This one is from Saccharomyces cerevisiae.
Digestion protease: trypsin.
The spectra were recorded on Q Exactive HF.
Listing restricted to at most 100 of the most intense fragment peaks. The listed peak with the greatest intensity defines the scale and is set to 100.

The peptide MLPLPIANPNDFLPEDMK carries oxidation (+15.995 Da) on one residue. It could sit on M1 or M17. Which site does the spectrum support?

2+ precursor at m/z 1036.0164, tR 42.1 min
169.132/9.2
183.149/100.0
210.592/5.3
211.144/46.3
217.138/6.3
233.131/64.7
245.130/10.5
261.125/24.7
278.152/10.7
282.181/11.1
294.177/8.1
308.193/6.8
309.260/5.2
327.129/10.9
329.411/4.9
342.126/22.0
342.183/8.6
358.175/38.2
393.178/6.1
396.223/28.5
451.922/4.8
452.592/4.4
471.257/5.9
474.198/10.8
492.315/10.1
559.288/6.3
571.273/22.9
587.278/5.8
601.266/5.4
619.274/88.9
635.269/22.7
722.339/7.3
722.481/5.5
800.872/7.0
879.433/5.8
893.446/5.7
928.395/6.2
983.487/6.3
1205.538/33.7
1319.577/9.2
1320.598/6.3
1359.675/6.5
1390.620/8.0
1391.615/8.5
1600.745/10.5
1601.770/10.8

Ion(s) b3 at 358.175, y5 at 619.274 and y10 at 1205.538: match for M1, no match for M17. Localized to M1: M(ox)LPLPIANPNDFLPEDMK.

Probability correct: 0.99
Assigned peaks: 278.152: y2 | 393.178: y3 | 619.274: y5 | 879.433: y7 | 1205.538: y10 | 1319.577: y11 | 1390.620: y12 | 1600.745: y14 | 800.872: y14^2 | 261.125: b2 | 358.175: b3 | 471.257: b4 | 601.266: y5-18 | 294.177: b3-64 | 233.131: a2 | 183.149: LP-28 internal | 211.144: LP internal | 282.181: PIA internal | 308.193: PLP internal | 327.129: PND internal | 342.126: PED internal | 396.223: PIAN internal | 492.315: PLPIA internal | 587.278: PNDFL internal | 1391.615: y12 13C